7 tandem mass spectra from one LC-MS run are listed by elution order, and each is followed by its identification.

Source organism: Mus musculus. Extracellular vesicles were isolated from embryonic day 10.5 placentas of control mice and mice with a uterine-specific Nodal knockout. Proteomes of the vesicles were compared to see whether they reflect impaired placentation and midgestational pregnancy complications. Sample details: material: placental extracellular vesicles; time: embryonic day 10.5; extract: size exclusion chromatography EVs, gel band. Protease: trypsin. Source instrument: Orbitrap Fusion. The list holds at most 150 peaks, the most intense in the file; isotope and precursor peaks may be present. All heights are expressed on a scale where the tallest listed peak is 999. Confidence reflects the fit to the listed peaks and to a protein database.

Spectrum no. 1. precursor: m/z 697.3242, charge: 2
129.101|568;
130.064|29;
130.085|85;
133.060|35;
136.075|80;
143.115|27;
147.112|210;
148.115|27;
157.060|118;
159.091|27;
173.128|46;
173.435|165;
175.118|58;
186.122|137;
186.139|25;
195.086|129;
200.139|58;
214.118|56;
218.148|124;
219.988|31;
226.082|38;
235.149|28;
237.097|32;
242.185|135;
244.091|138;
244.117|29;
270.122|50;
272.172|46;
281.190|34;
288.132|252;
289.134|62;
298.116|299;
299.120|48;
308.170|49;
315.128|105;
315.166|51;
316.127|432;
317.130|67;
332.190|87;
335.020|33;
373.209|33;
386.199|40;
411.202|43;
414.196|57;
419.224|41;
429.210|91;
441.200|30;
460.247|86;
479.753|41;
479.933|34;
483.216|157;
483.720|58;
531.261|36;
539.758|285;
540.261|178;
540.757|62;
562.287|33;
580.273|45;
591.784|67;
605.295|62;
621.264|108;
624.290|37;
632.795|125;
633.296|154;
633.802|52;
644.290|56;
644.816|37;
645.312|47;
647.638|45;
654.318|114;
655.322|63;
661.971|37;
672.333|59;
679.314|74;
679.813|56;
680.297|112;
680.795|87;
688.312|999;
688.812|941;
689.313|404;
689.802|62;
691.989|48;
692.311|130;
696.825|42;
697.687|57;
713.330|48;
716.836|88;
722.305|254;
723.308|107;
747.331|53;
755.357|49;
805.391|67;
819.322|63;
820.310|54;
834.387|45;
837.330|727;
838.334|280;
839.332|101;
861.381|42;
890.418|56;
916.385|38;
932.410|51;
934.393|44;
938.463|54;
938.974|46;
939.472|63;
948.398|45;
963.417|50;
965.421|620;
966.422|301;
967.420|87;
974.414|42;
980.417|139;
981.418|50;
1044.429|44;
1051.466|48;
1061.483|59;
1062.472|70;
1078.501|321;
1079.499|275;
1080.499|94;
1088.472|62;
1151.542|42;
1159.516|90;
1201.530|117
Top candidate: EWLKDTC[+58.0055]GANAK
Est. probability: 0.90
Assigned peaks:
* 688.312 = precursor-H2O(2+)
* 688.812 = precursor-H2O(2+)+i
* 837.330 = y_8
* 965.421 = y_9
* 129.101 = y_1-H2O
* 316.127 = b_2
* 689.313 = precursor-H2O(2+)+2i
* 1078.501 = y_10
* 966.422 = y_9+i
* 298.116 = b_2-H2O
* 539.758 = y_10(2+)
* 838.334 = y_8+i
* 1079.499 = y_10+i
* 722.305 = y_7
* 288.132 = a_2
* 147.112 = y_1
* 540.261 = y_10(2+)+i
* 483.216 = y_9(2+)
* 633.296 = y_11(2+)+i
* 242.185 = internal-LK
* 632.795 = y_11(2+)
* 218.148 = y_2
* 654.318 = b_5-H2O
* 621.264 = y_6
* 723.308 = y_7+i
* 839.332 = y_8+2i
* 1080.499 = y_10+2i
* 429.210 = b_3
* 332.190 = y_3
* 967.420 = y_9+2i
* 460.247 = y_5
* 130.085 = y_1-NH3
* 1062.472 = y_10-NH3+i
* 317.130 = b_2+i
* 819.322 = y_8-H2O
* 655.322 = b_5-H2O+i
* 540.757 = y_10(2+)+2i
* 289.134 = a_2+i
* 672.333 = b_5
* 1061.483 = y_10-NH3
* 483.720 = y_9(2+)+i
* 200.139 = y_2-H2O
* 820.310 = y_8-NH3
* 633.802 = y_11(2+)+2i
* 315.166 = y_3-NH3
* 755.357 = b_6-H2O
* 299.120 = b_2-H2O+i
* 948.398 = y_9-NH3
* 1044.429 = b_9-H2O
* 934.393 = b_7
* 411.202 = b_3-H2O
* 386.199 = y_4-NH3
* 916.385 = b_7-H2O
* 159.091 = immonium W
* 148.115 = y_1+i

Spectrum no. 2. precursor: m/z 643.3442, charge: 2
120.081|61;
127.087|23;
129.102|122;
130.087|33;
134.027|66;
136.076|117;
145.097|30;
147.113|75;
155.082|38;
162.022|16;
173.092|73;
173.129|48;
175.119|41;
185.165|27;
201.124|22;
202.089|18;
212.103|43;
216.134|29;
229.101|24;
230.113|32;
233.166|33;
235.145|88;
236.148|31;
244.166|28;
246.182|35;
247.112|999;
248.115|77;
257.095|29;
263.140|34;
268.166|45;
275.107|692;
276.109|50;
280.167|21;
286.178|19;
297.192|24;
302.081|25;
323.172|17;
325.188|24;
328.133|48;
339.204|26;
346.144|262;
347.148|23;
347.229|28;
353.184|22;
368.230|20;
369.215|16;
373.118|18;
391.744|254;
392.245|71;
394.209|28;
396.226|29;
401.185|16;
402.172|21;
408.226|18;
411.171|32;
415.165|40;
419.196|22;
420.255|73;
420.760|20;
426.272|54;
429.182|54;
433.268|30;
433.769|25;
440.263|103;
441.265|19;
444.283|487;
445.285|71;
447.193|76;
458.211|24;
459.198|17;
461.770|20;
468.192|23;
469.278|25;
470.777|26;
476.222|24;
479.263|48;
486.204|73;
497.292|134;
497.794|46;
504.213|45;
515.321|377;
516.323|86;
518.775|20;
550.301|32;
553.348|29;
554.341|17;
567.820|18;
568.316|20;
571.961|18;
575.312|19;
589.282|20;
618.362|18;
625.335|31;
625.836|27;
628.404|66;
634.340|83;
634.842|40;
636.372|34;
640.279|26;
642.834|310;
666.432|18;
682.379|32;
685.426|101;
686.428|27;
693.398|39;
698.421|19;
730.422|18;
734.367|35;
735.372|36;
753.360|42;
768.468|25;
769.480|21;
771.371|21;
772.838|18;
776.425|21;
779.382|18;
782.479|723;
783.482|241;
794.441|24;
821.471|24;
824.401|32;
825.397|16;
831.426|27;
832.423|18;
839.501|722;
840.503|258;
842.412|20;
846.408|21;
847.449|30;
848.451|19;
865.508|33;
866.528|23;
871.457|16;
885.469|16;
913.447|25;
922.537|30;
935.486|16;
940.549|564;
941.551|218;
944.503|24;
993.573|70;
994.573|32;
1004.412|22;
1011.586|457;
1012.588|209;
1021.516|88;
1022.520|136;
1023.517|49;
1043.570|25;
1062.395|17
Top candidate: C[+58.0055]LATGPGIAPTVK
Est. probability: 0.90
Assigned peaks:
* 247.112 = a_2
* 782.479 = y_8
* 839.501 = y_9
* 275.107 = b_2
* 940.549 = y_10
* 444.283 = y_4
* 1011.586 = y_11
* 515.321 = y_5
* 346.144 = b_3
* 840.503 = y_9+i
* 391.744 = y_8(2+)
* 783.482 = y_8+i
* 941.551 = y_10+i
* 1012.588 = y_11+i
* 129.102 = y_1-H2O
* 685.426 = y_7
* 516.323 = y_5+i
* 634.340 = precursor-H2O(2+)
* 248.115 = a_2+i
* 447.193 = b_4
* 147.113 = y_1
* 486.204 = b_5-H2O
* 173.092 = internal-AT
* 420.255 = y_9(2+)
* 392.245 = y_8(2+)+i
* 445.285 = y_4+i
* 993.573 = y_11-H2O
* 628.404 = y_6
* 134.027 = a_1
* 429.182 = b_4-H2O
* 426.272 = y_4-H2O
* 276.109 = b_2+i
* 328.133 = b_3-H2O
* 173.129 = internal-TV-CO
* 504.213 = b_5
* 268.166 = internal-PGI
* 212.103 = internal-GPG
* 753.360 = b_8-H2O
* 634.842 = precursor-H2O(2+)+i
* 155.082 = internal-GP
* 246.182 = y_2
* 130.087 = y_1-NH3
* 994.573 = y_11-H2O+i
* 824.401 = b_9-H2O
* 230.113 = internal-ATG
* 922.537 = y_10-H2O
* 145.097 = internal-AT-CO
* 257.095 = b_2-H2O
* 347.229 = y_3
* 686.428 = y_7+i
* 470.777 = y_10(2+)
* 339.204 = internal-PGIA
* 640.279 = b_7-H2O
* 325.188 = internal-GPGI
* 476.222 = a_5
* 347.148 = b_3+i
* 127.087 = internal-GP-CO
* 201.124 = internal-TV
* 419.196 = a_4
* 771.371 = b_8
* 842.412 = b_9
* 461.770 = y_10-H2O(2+)
* 420.760 = y_9(2+)+i
* 286.178 = internal-LAT
* 825.397 = b_9-H2O+i
* 369.215 = internal-APTV
Probable co-eluting peptide: YVSSLTEEISR/2 at m/z 642.33, with y_1 175.119, b_2 263.140, y_6 734.367, y_7 847.449, y_9 1021.516, b_9 1022.520

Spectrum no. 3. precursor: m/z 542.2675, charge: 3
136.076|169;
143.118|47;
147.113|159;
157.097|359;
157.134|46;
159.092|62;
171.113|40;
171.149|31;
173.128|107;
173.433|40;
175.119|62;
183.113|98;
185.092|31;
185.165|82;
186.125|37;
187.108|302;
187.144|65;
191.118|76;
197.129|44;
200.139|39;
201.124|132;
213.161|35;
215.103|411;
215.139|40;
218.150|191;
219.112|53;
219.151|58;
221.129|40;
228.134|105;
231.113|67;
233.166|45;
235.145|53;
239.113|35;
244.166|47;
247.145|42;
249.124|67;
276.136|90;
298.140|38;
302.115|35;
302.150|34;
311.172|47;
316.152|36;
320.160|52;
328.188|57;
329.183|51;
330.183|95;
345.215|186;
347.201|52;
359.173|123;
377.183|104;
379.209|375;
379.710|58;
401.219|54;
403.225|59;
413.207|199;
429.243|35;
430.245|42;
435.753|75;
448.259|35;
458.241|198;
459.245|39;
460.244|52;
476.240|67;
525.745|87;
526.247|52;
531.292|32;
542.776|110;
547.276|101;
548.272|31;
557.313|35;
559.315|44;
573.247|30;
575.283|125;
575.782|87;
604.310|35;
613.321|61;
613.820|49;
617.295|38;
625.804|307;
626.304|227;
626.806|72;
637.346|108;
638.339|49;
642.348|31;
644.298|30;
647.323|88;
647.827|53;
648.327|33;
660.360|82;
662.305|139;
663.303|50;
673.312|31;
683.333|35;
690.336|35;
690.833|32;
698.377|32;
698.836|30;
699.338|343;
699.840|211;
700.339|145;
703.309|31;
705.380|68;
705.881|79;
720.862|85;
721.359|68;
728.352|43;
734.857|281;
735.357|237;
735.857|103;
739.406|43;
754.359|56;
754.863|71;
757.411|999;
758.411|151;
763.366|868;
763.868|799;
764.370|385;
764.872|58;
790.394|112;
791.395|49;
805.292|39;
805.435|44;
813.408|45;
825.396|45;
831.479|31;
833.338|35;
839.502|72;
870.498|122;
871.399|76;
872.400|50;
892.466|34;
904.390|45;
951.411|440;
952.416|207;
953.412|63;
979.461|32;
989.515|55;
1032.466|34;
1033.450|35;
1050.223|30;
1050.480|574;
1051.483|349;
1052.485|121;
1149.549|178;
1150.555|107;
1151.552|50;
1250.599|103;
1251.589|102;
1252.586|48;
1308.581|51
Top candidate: VGAFTVVC[+58.0055]KDAEEAK
Est. probability: 0.90
Assigned peaks:
* 763.366 = y_14(2+)
* 763.868 = y_14(2+)+i
* 1050.480 = y_9
* 951.411 = y_8
* 764.370 = y_14(2+)+2i
* 157.097 = b_2
* 1051.483 = y_9+i
* 699.338 = y_12(2+)
* 625.804 = y_11(2+)
* 734.857 = y_13(2+)
* 735.357 = y_13(2+)+i
* 626.304 = y_11(2+)+i
* 699.840 = y_12(2+)+i
* 952.416 = y_8+i
* 458.241 = b_5-H2O
* 218.150 = y_2
* 1149.549 = b_11
* 147.113 = y_1
* 700.339 = y_12(2+)+2i
* 662.305 = y_6
* 201.124 = y_2-NH3
* 575.283 = b_11(2+)
* 1052.485 = y_9+2i
* 790.394 = y_7
* 1150.555 = b_11+i
* 228.134 = b_3
* 377.183 = internal-GAFT
* 1250.599 = y_11
* 735.857 = y_13(2+)+2i
* 1251.589 = y_11+i
* 547.276 = y_5
* 276.136 = internal-GAF
* 525.745 = y_9(2+)
* 575.782 = b_11(2+)+i
* 191.118 = internal-AF-CO
* 626.806 = y_11(2+)+2i
* 754.863 = y_14-NH3(2+)
* 249.124 = internal-FT
* 231.113 = internal-FT-H2O
* 953.412 = y_8+2i
* 764.872 = y_14(2+)+3i
* 219.151 = y_2+i
* 754.359 = y_14-H2O(2+)
* 219.112 = internal-AF
* 526.247 = y_9(2+)+i
* 320.160 = internal-AFT
* 329.183 = y_3-H2O
* 1151.552 = b_11+2i
* 663.303 = y_6+i
* 791.395 = y_7+i
* 1252.586 = y_11+2i
* 221.129 = internal-FT-CO
* 200.139 = a_3
* 459.245 = b_5-H2O+i
* 617.295 = y_11-NH3(2+)
* 557.313 = b_6-H2O
* 1033.450 = y_9-NH3
* 690.336 = y_12-H2O(2+)
* 302.150 = internal-AFT-H2O
* 1032.466 = y_9-H2O
* 690.833 = y_12-H2O(2+)+i
* 548.272 = y_5+i
* 644.298 = y_6-H2O

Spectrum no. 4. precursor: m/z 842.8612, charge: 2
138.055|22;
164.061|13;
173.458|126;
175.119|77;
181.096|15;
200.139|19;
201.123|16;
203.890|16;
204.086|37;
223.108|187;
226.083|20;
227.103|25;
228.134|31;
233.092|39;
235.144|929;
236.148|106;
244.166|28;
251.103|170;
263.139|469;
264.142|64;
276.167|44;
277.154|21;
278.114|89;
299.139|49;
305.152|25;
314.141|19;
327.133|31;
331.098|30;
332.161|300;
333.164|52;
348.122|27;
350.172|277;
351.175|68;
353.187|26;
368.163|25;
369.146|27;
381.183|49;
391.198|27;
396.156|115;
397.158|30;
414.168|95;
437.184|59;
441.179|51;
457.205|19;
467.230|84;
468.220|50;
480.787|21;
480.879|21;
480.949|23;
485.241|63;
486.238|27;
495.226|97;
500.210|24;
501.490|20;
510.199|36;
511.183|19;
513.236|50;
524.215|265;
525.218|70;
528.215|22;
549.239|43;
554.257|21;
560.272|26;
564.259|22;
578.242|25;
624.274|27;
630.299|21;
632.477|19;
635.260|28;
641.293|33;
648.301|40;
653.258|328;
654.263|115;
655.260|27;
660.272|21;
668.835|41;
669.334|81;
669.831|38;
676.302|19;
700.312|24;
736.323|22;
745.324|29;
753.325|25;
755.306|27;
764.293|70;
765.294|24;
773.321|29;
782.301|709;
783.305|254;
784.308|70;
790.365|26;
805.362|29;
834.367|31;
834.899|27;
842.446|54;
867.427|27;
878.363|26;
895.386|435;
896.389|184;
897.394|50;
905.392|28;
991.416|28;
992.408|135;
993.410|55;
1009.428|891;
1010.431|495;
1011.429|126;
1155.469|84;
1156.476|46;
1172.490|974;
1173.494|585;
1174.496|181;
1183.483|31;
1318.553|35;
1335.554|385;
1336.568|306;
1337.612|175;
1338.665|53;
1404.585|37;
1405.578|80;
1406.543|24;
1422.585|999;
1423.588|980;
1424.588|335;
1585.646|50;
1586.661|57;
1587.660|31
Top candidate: VYSYYNLEESC[+58.0055]TR
Est. probability: 0.90
Assigned peaks:
* 1422.585 = y_11
* 1423.588 = y_11+i
* 1172.490 = y_9
* 235.144 = a_2
* 1009.428 = y_8
* 782.301 = y_6
* 1173.494 = y_9+i
* 1010.431 = y_8+i
* 263.139 = b_2
* 895.386 = y_7
* 1335.554 = y_10
* 1424.588 = y_11+2i
* 653.258 = y_5
* 1336.568 = y_10+i
* 332.161 = b_3-H2O
* 350.172 = b_3
* 524.215 = y_4
* 783.305 = y_6+i
* 223.108 = internal-YS-CO
* 896.389 = y_7+i
* 1174.496 = y_9+2i
* 251.103 = internal-YS
* 992.408 = y_8-NH3
* 1011.429 = y_8+2i
* 396.156 = internal-YSY-H2O
* 654.263 = y_5+i
* 236.148 = a_2+i
* 495.226 = b_4-H2O
* 414.168 = internal-YSY
* 278.114 = internal-YN
* 1155.469 = y_9-NH3
* 175.119 = y_1
* 784.308 = y_6+2i
* 764.293 = y_6-H2O
* 525.218 = y_4+i
* 351.175 = b_3+i
* 264.142 = b_2+i
* 485.241 = a_4
* 437.184 = y_3
* 1586.661 = y_12+i
* 993.410 = y_8-NH3+i
* 333.164 = b_3-H2O+i
* 441.179 = internal-YYN
* 513.236 = b_4
* 1585.646 = y_12
* 897.394 = y_7+2i
* 299.139 = internal-YY-CO
* 1156.476 = y_9-NH3+i
* 276.167 = y_2
* 648.301 = a_5
* 233.092 = internal-YS-H2O
* 1404.585 = y_11-H2O
* 327.133 = internal-YY
* 1587.660 = y_12+2i
* 228.134 = internal-NL
* 397.158 = internal-YSY-H2O+i
* 773.321 = b_6-NH3
* 991.416 = y_8-H2O
* 486.238 = a_4+i
* 391.198 = internal-YNL
* 655.260 = y_5+2i
* 878.363 = y_7-NH3
* 578.242 = y_9-NH3(2+)
* 765.294 = y_6-H2O+i
* 528.215 = internal-SYYN
* 554.257 = internal-YYNL
* 200.139 = internal-NL-CO
* 676.302 = b_5

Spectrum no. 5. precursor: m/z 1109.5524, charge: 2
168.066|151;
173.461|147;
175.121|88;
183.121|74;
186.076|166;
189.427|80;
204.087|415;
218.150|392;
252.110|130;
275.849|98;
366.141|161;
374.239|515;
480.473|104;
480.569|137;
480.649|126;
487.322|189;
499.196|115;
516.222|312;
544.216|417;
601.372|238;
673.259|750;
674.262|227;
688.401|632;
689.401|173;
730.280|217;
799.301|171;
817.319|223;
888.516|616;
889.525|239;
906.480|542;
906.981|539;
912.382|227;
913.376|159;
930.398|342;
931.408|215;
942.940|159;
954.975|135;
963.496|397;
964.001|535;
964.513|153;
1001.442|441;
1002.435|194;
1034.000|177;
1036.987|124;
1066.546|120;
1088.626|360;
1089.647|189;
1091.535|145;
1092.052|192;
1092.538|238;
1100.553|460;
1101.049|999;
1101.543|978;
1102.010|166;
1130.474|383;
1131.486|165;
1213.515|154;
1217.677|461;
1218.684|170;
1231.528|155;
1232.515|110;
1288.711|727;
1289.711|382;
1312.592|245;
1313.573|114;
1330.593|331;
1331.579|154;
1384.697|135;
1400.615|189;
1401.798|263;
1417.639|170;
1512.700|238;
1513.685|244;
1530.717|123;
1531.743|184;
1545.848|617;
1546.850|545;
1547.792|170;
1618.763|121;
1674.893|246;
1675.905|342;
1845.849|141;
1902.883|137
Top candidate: YENHEGSLAETVSISNLGVAK
Est. probability: 0.99
Theoretical neutral mass: 2217.0913 Da
Mass error: -0.5 ppm
Share of listed intensity explained: 82%
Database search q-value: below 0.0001
Assigned peaks:
* 1101.049 = precursor-NH3(2+)
* 1101.543 = precursor-NH3(2+)+i
* 673.259 = b_5
* 1288.711 = y_13
* 688.401 = y_7
* 1545.848 = y_16
* 888.516 = y_9
* 1546.850 = y_16+i
* 906.480 = y_18(2+)
* 906.981 = y_18(2+)+i
* 964.001 = y_19(2+)+i
* 374.239 = y_4
* 1217.677 = y_12
* 1100.553 = precursor-H2O(2+)
* 1001.442 = b_9
* 544.216 = b_4
* 963.496 = y_19(2+)
* 218.150 = y_2
* 1130.474 = b_10
* 1289.711 = y_13+i
* 1088.626 = y_11
* 930.398 = b_8
* 1675.905 = y_17+i
* 1330.593 = b_12
* 516.222 = a_4
* 1401.798 = y_14
* 1674.893 = y_17
* 1312.592 = b_12-H2O
* 1513.685 = b_14-NH3
* 889.525 = y_9+i
* 601.372 = y_6
* 1512.700 = b_14-H2O
* 674.262 = b_5+i
* 912.382 = b_8-H2O
* 817.319 = b_7
* 730.280 = b_6
* 931.408 = b_8+i
* 1002.435 = b_9+i
* 487.322 = y_5
* 1089.647 = y_11+i
* 1531.743 = b_14+i
* 689.401 = y_7+i
* 799.301 = b_7-H2O
* 1218.684 = y_12+i
* 1417.639 = b_13
* 1131.486 = b_10+i
* 942.940 = b_18-NH3(2+)
* 913.376 = b_8-H2O+i
* 1231.528 = b_11
* 1331.579 = b_12+i
* 1213.515 = b_11-H2O
* 964.513 = y_19(2+)+2i
* 252.110 = internal-NH
* 1530.717 = b_14
* 1313.573 = b_12-NH3
* 1232.515 = b_11+i

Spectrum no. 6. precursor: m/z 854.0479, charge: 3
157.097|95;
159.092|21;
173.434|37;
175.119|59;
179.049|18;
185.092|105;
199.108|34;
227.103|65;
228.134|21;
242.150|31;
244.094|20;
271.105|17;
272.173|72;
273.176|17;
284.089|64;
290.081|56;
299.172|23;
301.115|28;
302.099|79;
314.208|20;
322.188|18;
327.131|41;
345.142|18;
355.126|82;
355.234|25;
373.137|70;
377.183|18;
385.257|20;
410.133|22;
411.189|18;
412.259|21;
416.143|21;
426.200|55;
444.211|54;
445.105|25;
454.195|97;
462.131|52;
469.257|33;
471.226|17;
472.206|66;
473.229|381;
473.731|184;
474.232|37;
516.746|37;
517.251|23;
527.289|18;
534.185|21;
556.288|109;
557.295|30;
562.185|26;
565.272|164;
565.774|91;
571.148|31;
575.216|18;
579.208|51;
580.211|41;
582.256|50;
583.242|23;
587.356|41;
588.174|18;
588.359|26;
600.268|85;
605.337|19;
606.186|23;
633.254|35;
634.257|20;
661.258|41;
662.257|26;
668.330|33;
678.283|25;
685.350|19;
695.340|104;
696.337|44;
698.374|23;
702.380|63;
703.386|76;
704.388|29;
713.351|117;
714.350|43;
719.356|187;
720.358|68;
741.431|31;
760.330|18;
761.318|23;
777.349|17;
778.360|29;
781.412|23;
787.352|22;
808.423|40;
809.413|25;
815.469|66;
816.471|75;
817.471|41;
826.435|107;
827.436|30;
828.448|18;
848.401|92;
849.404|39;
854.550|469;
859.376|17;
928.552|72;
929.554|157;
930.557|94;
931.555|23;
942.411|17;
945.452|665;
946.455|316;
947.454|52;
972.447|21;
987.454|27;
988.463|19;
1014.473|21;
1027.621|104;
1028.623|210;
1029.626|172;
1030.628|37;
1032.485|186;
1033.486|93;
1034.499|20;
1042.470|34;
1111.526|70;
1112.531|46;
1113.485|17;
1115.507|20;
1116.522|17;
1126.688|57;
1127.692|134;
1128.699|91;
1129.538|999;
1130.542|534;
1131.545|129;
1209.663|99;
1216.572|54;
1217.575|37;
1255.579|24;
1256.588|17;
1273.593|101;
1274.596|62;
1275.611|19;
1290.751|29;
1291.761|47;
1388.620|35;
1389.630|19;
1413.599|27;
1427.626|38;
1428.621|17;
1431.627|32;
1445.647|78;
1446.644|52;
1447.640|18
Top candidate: EGDAVQLLC[+58.0055]QGDGSPSPEYSFFR
Est. probability: 0.90
Assigned peaks:
* 1129.538 = y_9
* 945.452 = y_7
* 1130.542 = y_9+i
* 473.229 = y_7(2+)
* 946.455 = y_7+i
* 719.356 = y_5
* 1032.485 = y_8
* 473.731 = y_7(2+)+i
* 565.272 = y_9(2+)
* 1131.545 = y_9+2i
* 713.351 = b_7
* 556.288 = y_4
* 826.435 = b_8
* 185.092 = internal-SP
* 695.340 = b_7-H2O
* 1273.593 = y_11
* 454.195 = b_5-H2O
* 157.097 = internal-SP-CO
* 1033.486 = y_8+i
* 848.401 = y_6
* 565.774 = y_9(2+)+i
* 600.268 = b_6
* 355.126 = b_4-H2O
* 302.099 = b_3
* 1445.647 = y_13
* 373.137 = b_4
* 1111.526 = y_9-H2O
* 720.358 = y_5+i
* 472.206 = b_5
* 227.103 = internal-PE
* 284.089 = b_3-H2O
* 1274.596 = y_11+i
* 175.119 = y_1
* 290.081 = internal-C[+58.0055]Q
* 444.211 = a_5
* 1216.572 = y_10
* 947.454 = y_7+2i
* 1446.644 = y_13+i
* 462.131 = internal-C[+58.0055]QGD
* 582.256 = b_6-H2O
* 1112.531 = y_9-H2O+i
* 696.337 = b_7-H2O+i
* 714.350 = b_7+i
* 808.423 = b_8-H2O
* 849.404 = y_6+i
* 1427.626 = y_13-H2O
* 516.746 = y_8(2+)
* 474.232 = y_7(2+)+2i
* 1217.575 = y_10+i
* 1388.620 = y_12
* 199.108 = internal-PE-CO
* 469.257 = y_3
* 1431.627 = b_14
* 242.150 = internal-QL
* 827.436 = b_8+i
* 557.295 = y_4+i
* 301.115 = internal-QGD
* 987.454 = b_9
* 1413.599 = b_14-H2O
* 355.234 = internal-QLL
* 809.413 = b_8-NH3
* 1255.579 = y_11-H2O
* 583.242 = b_6-NH3
* 299.172 = internal-AVQ
* 517.251 = y_8(2+)+i
* 787.352 = y_14(2+)
* 228.134 = internal-VQ
* 412.259 = internal-AVQL
* 1014.473 = y_8-H2O
* 1115.507 = b_10
* 244.094 = internal-GDA
* 1034.499 = y_8+2i
* 1389.630 = y_12+i
* 988.463 = b_9+i
* 1275.611 = y_11+2i
* 685.350 = a_7
* 1447.640 = y_13+2i
* 828.448 = b_8+2i
* 345.142 = a_4
* 322.188 = y_2
* 411.189 = internal-PSPE
* 1256.588 = y_11-H2O+i
* 1428.621 = y_13-H2O+i
* 1116.522 = b_10+i
Probable co-eluting peptide: DGENYVVLLDTTLPR/2 at m/z 852.94, with y_2 272.173, y_3 385.257, b_4 416.143, b_5 579.208, y_5 587.356, b_6 678.283, y_6 702.380, b_7 777.349, y_7 815.469, y_8 928.552, y_9 1027.621, y_10 1126.688

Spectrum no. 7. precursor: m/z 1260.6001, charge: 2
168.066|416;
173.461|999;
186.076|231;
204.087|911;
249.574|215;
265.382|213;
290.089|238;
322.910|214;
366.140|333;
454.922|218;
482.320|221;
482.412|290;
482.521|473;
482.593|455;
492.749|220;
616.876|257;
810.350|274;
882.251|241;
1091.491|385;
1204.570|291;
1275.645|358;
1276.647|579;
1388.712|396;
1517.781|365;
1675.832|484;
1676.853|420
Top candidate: WNTDNTLGTEIAIEDQIC[+58.0055]QGLK
Est. probability: 0.90
Assigned peaks:
* 1675.832 = y_15
* 1676.853 = y_15+i
* 1388.712 = y_12
* 1091.491 = y_9
* 1517.781 = y_13
* 1275.645 = y_11
* 1204.570 = y_10